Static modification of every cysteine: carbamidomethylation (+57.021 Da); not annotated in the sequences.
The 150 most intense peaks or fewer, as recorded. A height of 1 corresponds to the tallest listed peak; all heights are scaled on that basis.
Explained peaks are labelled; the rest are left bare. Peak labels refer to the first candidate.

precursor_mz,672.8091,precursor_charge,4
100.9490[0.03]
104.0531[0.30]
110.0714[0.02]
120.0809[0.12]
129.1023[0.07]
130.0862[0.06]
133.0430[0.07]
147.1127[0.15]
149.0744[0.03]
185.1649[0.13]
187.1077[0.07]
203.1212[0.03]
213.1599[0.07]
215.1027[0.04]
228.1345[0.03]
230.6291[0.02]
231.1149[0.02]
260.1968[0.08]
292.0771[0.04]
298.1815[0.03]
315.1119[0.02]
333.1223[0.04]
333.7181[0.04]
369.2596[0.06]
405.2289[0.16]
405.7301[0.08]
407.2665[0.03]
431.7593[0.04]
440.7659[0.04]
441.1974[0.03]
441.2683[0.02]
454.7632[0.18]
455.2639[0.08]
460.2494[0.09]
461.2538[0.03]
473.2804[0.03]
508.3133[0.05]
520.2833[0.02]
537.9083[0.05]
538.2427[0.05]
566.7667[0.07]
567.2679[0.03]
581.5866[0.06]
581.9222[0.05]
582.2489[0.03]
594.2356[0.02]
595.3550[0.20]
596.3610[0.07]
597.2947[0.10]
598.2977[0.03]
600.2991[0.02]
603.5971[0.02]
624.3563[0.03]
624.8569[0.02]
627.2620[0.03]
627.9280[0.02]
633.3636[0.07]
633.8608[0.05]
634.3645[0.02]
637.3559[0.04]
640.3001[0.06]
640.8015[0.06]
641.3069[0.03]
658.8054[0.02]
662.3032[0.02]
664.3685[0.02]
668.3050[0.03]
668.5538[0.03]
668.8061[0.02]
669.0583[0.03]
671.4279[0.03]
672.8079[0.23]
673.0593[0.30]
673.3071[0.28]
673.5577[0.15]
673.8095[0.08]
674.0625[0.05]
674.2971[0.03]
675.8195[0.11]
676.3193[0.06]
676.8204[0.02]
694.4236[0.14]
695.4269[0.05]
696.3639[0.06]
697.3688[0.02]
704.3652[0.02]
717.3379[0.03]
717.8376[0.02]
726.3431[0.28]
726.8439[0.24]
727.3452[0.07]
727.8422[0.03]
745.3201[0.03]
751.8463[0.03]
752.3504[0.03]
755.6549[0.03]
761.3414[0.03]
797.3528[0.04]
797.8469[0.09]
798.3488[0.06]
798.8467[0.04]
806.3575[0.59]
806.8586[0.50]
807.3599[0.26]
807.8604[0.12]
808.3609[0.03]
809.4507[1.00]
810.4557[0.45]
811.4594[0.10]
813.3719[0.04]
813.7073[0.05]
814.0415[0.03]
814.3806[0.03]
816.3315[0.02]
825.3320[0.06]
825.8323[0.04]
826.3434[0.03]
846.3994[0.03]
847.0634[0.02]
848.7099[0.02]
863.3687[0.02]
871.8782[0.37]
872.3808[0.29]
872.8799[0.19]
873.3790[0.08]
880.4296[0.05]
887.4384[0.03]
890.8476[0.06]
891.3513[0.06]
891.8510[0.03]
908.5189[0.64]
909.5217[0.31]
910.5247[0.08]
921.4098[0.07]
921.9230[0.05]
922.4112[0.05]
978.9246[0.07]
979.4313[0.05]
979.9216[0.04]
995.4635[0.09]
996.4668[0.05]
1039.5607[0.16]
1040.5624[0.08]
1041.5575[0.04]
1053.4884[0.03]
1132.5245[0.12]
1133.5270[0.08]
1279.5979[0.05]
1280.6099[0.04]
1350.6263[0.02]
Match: unknown

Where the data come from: This one is from Homo sapiens. Global proteomics of tracheal aspirate and plasma from intubated extremely premature infants with lung injury, to find the composition and origin of lung fluid proteins and candidate biomarkers of later respiratory outcome. This deposit contains tracheal aspirate and plasma runs from different infants. Digest: trypsin. Run on Q Exactive, fragmented with HCD.